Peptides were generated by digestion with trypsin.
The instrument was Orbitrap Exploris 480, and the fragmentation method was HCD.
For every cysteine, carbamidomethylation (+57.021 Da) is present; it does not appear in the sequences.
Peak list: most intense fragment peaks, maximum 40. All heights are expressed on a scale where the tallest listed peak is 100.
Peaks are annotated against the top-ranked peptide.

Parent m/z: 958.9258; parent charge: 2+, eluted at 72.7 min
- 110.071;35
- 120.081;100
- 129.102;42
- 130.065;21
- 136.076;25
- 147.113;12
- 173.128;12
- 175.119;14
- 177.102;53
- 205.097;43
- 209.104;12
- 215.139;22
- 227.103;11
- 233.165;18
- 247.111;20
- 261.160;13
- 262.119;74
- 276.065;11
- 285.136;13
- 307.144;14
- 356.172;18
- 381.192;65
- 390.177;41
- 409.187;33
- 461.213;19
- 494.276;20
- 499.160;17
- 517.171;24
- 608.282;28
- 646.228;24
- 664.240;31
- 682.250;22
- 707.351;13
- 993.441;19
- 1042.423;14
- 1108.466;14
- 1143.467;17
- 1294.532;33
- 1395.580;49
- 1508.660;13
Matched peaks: y3 +HFS (390.177), y4 +A (461.213), y5 +F (608.282), y6 +V (707.351), y9 +GND (993.441), y10 +D (1108.466), y12 +GE (1294.532), y13 +T (1395.580), y14 +I (1508.660), b2 +GF (205.097), b3 +G (262.119), b4 +F (409.187), a2 (177.102), a4 (381.192), AH internal (209.104), IT internal (215.139), FI-CO internal (233.165), FI internal (261.160), HF internal (285.136), FAH internal (356.172), imm H (110.071), imm F (120.081)
Assignment: GFGFITGEDGNDVFAHFS 99%
Modifications: none
Monoisotopic mass: 1915.8377 Da
Mass error: -0.3 ppm
Intensity explained: 67%
Bond coverage: 11 of 17
Specificity: one end was not made by the enzyme